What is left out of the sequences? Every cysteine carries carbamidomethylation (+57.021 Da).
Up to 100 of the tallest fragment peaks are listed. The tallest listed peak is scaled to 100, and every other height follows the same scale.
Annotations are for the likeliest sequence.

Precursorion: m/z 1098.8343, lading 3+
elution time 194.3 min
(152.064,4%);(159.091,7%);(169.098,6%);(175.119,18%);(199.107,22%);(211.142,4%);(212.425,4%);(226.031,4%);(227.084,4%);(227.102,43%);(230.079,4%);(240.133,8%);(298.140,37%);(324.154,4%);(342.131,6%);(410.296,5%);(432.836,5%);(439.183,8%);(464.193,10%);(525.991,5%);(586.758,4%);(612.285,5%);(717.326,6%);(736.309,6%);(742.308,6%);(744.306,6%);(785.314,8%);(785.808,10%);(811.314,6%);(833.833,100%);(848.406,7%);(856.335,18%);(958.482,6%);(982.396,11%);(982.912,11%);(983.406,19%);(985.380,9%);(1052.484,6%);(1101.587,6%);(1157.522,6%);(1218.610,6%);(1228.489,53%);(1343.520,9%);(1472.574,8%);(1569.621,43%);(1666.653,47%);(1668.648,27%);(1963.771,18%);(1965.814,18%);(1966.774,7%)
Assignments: y1 (175.119) | y3 (464.193) | y5 (742.308) | y6 (856.335) | y7 (985.380) | y9 (1228.489) | y10 (1343.520) | y11 (1472.574) | y12 (1569.621) | y12 2+ (785.314) | y13 (1666.653) | y13 2+ (833.833) | y16 (1963.771) | y16 2+ (982.396) | b10 (958.482) | b12 (1218.610) | b2-H2O (169.098) | b3-H2O (240.133) | int PE-CO (199.107) | int IP (211.142) | int PE (227.102) | int PEA (298.140) | int PPE (324.154) | int PED (342.131) | int PPED (439.183) | W immonium (159.091)
Peptide: VSALASGADWLFIPEAPPEDGWENFMCER 90%
Mods: only the fixed ones | Chemical formula: C148H212N36O46S2 | Calculated monoisotopic mass: 3293.4798 Da | Backbone bonds with an ion: 13 of 28 | Source protein: ATP-dependent 6-phosphofructokinase, liver type (PFKL, P17858) | Organism: Homo sapiens | Neutral mass: 3293.481 Da

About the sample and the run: Derived from Homo sapiens. Sample details: strain: HEK-293; material: cells; method: Q Exactive shotgun LC-MS/MS. Fragmentation used: HCD.